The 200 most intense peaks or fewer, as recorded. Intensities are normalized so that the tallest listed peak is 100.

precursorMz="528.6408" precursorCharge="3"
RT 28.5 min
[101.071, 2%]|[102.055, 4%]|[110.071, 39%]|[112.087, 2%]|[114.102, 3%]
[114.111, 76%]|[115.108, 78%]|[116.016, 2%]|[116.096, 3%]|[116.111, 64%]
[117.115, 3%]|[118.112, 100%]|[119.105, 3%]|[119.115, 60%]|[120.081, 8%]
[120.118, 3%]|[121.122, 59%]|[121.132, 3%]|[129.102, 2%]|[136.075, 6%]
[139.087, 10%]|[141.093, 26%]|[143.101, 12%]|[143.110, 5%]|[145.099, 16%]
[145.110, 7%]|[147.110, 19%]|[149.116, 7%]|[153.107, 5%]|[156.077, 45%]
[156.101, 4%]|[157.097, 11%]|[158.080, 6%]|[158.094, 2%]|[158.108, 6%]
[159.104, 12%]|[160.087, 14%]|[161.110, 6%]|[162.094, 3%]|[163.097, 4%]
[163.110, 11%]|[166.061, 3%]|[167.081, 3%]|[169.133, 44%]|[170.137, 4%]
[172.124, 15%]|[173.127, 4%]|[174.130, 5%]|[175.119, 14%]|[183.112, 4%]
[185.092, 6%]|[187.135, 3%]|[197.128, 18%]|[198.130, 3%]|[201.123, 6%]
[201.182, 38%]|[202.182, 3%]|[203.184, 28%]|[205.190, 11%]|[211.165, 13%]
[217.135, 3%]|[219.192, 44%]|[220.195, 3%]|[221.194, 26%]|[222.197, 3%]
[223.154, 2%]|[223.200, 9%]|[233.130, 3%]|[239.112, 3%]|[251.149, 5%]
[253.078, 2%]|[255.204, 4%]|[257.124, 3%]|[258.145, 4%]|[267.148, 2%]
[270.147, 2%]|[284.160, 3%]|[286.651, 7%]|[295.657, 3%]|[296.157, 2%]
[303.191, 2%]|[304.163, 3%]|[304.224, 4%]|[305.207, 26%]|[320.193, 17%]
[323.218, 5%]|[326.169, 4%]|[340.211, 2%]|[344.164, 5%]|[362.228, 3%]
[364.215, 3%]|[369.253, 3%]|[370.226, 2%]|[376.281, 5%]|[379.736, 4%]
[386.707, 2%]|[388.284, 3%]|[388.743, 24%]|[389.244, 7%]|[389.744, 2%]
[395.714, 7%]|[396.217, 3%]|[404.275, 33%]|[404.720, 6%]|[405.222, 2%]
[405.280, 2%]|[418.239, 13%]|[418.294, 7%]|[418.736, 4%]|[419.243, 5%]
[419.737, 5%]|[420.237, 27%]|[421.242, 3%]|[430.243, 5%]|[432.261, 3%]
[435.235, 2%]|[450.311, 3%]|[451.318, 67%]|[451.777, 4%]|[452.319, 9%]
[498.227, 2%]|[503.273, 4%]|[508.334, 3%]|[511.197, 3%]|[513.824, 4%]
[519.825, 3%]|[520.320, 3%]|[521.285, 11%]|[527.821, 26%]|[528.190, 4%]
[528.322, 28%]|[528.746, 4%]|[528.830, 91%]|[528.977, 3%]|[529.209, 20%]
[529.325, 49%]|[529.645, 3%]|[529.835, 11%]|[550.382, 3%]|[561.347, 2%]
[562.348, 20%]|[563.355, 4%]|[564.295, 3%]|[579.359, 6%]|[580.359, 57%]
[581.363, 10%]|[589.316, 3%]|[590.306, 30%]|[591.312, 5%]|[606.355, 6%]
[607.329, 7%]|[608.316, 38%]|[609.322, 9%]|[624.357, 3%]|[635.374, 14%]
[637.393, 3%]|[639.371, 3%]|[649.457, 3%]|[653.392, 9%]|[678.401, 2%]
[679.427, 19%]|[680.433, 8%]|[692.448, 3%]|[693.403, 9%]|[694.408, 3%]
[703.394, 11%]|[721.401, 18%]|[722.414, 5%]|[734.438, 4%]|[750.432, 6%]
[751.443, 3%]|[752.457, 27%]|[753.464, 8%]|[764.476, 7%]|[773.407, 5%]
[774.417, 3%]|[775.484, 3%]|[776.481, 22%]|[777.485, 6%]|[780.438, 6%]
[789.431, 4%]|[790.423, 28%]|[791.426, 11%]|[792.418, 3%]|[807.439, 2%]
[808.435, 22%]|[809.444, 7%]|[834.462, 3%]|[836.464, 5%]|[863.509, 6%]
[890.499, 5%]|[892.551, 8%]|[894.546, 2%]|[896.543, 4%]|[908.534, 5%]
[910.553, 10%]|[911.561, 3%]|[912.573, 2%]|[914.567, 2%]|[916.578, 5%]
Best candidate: [+304.2054]-DTSLSPVEK[+304.2054]
Est. probability: 99%
Next best: none
PTMs: an iTRAQ 8-plex tag on the N-terminus and an iTRAQ 8-plex tag on K9
Molecular formula: C55[13C]14H118N16[15N]2O23
Monoisotopic mass: 1582.9028 Da
Error: -1.4 ppm
Explained intensity: 43%
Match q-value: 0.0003
Protein match: Uncharacterized protein (C7M84_021550, A0A423U8I7)
Position in protein: 699-707
Species: Penaeus vannamei
Neutral mass: 1582.901 Da
Identified fragments: {"451.318": "y1 +K[+304.2054]", "580.359": "y2 +E", "679.427": "y3 +V", "776.481": "y4 +P", "388.743": "y4++", "863.509": "y5 +S", "432.261": "y5++", "420.237": "b1 +[+304.2054]-D", "521.285": "b2 +T", "608.316": "b3 +S", "721.401": "b4 +L", "808.435": "b5 +S", "562.348": "y2-H2O", "379.736": "y4-H2O++", "503.273": "b2-H2O", "590.306": "b3-H2O", "703.394": "b4-H2O", "790.423": "b5-H2O", "693.403": "a4", "780.438": "a5", "284.160": "internal SPV", "326.169": "internal PVE", "102.055": "Imm-E", "114.102": "reporter ion", "114.111": "reporter ion", "115.108": "reporter ion", "116.111": "reporter ion", "117.115": "reporter ion", "118.112": "reporter ion", "119.105": "reporter ion", "119.115": "reporter ion", "120.118": "reporter ion", "121.122": "reporter ion", "389.244": "y4++ iso1", "389.744": "y4++ iso2", "421.242": "b1 iso1", "452.319": "y1 iso1", "563.355": "y2-H2O iso1", "581.363": "y2 iso1", "591.312": "b3-H2O iso1", "609.322": "b3 iso1", "680.433": "y3 iso1", "694.408": "a4 iso1", "777.485": "y4 iso1", "791.426": "b5-H2O iso1", "809.444": "b5 iso1"}

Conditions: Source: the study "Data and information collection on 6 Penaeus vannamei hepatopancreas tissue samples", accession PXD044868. Derived from Penaeus vannamei. Conditions of this sample: material: hepatopancreas; treatment: white spot syndrome virus infection; time: 12 h post infection. Protease used: trypsin. Spectrometer: Q Exactive HF.